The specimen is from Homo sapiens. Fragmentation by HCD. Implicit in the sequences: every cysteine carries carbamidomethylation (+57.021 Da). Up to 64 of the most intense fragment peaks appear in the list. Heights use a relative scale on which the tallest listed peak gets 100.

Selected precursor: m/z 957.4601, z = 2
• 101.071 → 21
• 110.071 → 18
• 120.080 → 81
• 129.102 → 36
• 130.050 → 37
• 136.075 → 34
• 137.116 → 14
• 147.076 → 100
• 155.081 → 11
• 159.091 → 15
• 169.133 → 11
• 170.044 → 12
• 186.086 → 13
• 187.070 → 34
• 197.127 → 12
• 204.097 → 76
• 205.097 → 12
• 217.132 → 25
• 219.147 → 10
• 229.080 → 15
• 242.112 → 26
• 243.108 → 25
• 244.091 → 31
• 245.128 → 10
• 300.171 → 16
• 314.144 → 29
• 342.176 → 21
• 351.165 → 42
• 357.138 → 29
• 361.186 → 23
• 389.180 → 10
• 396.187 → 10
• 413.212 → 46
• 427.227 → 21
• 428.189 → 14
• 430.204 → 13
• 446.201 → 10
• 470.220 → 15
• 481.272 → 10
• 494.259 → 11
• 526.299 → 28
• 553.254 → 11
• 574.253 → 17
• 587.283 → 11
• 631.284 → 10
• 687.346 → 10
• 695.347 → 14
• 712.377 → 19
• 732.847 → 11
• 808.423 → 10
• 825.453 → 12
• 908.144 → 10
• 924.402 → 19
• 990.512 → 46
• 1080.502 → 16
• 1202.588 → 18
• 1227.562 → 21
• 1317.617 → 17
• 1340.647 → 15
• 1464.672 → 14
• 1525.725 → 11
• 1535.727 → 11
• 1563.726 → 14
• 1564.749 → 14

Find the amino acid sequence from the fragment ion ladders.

Precursor m/z 957.4601 at 2+ works out to 1912.906 Da neutral mass.

Series: y; read from: C-terminus; start: water plus a proton (19.018):
y1 147.076: +128.058 = Q
y2 204.097: +57.021 = G
y3 351.165: +147.068 = F
y ion 924.402: +573.237 = unidentified residues
y ion 1080.502: +156.100 = R
y ion 1227.562: +147.060 = F
y ion 1340.647: +113.085 = L/I
y ion 1525.725: +185.078 = maybe A + N, or G + Q; order not shown
Subtracting the last y ion from MH+: 388.19 = unidentified residues

b ions read from the N-terminal end; the starting point is a proton (1.007):
b ion 242.112: +241.105 = unidentified residues
b ion 389.180: +147.068 = F
b ion 446.201: +57.021 = G
b ion 574.253: +128.052 = Q
b ion 687.346: +113.093 = L/I
b ion 990.512: +303.166 = maybe F + R; order not shown
b ion 1202.588: +212.076 = maybe D + P; order not shown
b ion 1317.617: +115.029 = possibly D
b ion 1464.672: +147.055 = F

b 1464.672 plus y 351.165 differs from the neutral mass plus two protons by 99.08 = V

Sequence with mass gaps: (241.105 Da)FGQLFR(212.076 Da)(115.029 Da)FVFGQ. L stands for leucine or isoleucine, which have the same mass.

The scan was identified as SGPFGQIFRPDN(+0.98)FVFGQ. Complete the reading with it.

SGP weighs 241.106, for the gap of 241.105.
PD weighs 212.080, for the gap of 212.076.
N(+0.98) weighs 115.027, for the gap of 115.029.
The whole peptide comes to 1912.911 Da, against 1912.906 measured.

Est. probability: 0.99
Ions assigned:
y1 147.08
y2 204.10
y3 351.17
y8 924.40
y9 1080.50
y10 1227.56
y11 1340.65
y13 1525.73
b3 242.11
b4 389.18
b5 446.20
b6 574.25
b7 687.35
b9 990.51
b11 1202.59
b12 1317.62
b13 1464.67
b13 2+ 732.85
y1-NH3 130.05
y2-H2O 186.09
y2-NH3 187.07
b5-H2O 428.19
a4 361.19
internal GP 155.08
internal FG 205.10
internal PF-CO 217.13
internal PF 245.13
internal PFGQ 430.20
imm Q 101.07
imm F 120.08